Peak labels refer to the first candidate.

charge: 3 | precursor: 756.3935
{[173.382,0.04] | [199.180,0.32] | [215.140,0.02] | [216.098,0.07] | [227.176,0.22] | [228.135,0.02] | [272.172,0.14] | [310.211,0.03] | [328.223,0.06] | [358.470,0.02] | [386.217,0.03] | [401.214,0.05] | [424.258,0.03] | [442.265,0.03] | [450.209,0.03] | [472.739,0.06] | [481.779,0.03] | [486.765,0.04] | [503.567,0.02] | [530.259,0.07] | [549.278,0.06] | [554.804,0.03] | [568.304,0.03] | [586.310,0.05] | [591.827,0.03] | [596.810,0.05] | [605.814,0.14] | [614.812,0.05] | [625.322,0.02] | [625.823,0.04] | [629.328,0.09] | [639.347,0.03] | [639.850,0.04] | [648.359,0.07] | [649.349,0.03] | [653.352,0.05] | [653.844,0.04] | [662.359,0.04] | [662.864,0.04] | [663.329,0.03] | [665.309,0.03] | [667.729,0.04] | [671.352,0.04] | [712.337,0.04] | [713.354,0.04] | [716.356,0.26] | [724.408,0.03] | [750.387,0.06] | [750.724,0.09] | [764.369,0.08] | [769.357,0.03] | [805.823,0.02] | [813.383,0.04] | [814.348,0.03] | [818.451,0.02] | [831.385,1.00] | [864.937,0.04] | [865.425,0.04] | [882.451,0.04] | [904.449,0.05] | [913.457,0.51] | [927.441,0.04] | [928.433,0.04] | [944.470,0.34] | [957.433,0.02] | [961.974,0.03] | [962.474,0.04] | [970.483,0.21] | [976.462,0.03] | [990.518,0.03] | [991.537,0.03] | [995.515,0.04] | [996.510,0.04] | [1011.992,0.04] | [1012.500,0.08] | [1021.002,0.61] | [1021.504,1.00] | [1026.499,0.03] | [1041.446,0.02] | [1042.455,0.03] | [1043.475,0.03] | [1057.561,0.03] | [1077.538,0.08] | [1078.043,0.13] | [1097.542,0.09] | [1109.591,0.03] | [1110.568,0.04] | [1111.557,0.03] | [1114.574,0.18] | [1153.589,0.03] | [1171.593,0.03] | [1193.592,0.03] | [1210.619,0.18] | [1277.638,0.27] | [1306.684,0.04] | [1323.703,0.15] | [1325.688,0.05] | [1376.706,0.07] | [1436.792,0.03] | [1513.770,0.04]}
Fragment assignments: 199.18 a(2); 215.14 internal LT; 216.10 internal TN; 227.18 b(2); 272.17 y(2); 310.21 b(3)-H2O; 328.22 b(3); 401.21 y(3); 424.26 b(4)-H2O; 442.27 b(4); 450.21 internal PSQH; 472.74 y(8)++; 486.77 b(9)-H2O++; 530.26 y(4); 549.28 y(10)-NH3++; 568.30 b(10)-H2O++; 596.81 b(11)-H2O++; 605.81 b(11)++; 629.33 y(5); 653.35 b(12)-H2O++; 653.84 b(12)-NH3++; 662.36 b(12)++; 662.86 b(12)++ M+1; 712.34 internal PSQHVY; 716.36 y(6); 750.39 parent-H2O+++; 750.72 parent-NH3+++; 813.38 y(7)-H2O; 831.39 y(7); 864.94 y(15)++; 904.45 y(16)-H2O++; 913.46 y(16)++; 927.44 y(8)-NH3; 944.47 y(8); 961.97 y(17)-NH3++; 962.47 y(17)-NH3++ M+1; 970.48 y(17)++; 1011.99 y(18)-H2O++; 1012.50 y(18)-NH3++; 1021.00 y(18)++; 1021.50 y(18)++ M+1; 1057.56 y(9); 1077.54 y(19)++; 1078.04 y(19)++ M+1; 1097.54 y(10)-NH3; 1114.57 y(10); 1153.59 b(10); 1193.59 b(11)-NH3; 1210.62 b(11); 1277.64 y(11); 1306.68 b(12)-NH3; 1323.70 b(12); 1376.71 y(12); 1436.79 b(13); 1513.77 y(13)
Sequence: ILTNPSQHVYGLIN[Deamidated]SVQ[Deamidated]EPR
Confidence: 99%
Matched intensity: 83%
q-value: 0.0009
Organism: Ferrimicrobium acidiphilum
Neutral mass: 2266.159 Da
Order not fixed by the main ion series: S6-Q7, P19-R20

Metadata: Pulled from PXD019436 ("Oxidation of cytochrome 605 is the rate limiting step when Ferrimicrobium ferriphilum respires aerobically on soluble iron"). Derived from Ferrimicrobium acidiphilum DSM 19497. Sample conditions: strain: DSM 19497; material: cells. Digestion protease: trypsin. MS/MS on Orbitrap Fusion, fragmentation by HCD.